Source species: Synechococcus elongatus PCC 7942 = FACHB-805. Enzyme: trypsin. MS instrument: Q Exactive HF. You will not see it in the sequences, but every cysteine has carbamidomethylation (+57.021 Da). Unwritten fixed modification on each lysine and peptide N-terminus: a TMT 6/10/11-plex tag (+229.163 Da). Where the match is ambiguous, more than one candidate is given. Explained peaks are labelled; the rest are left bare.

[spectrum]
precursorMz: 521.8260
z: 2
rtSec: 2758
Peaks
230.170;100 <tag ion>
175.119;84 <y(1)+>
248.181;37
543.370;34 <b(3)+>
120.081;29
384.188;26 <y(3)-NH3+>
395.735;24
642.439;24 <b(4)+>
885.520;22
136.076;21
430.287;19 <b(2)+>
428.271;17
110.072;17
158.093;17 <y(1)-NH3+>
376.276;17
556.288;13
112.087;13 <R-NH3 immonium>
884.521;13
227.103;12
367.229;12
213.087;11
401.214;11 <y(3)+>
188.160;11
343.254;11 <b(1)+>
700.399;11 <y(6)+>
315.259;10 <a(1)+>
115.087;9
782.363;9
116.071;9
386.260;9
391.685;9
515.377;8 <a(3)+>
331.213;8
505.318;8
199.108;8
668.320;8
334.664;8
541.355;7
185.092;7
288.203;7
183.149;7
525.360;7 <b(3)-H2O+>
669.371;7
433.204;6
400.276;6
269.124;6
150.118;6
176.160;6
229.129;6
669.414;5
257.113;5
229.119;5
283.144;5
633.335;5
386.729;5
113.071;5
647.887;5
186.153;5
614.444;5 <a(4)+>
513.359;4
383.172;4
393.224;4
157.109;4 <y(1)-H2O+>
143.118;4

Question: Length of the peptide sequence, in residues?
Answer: Residues: 7.

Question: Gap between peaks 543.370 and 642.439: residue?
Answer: That is a gap of 99.069, so it matches valine (V) (residue mass 99.068).

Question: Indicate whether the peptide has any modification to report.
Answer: Modifications to report: none.

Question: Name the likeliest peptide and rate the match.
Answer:
1. LSLVPER - 99%

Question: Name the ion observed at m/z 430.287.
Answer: The peak at m/z 430.287 belongs to b(2)+, i.e. the first 2 residues (LS), charge 1+.

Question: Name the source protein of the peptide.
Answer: Uncharacterized protein (sek0041, Q8GA99), residues 125 to 131; the same sequence is also encoded elsewhere (other genes: 2).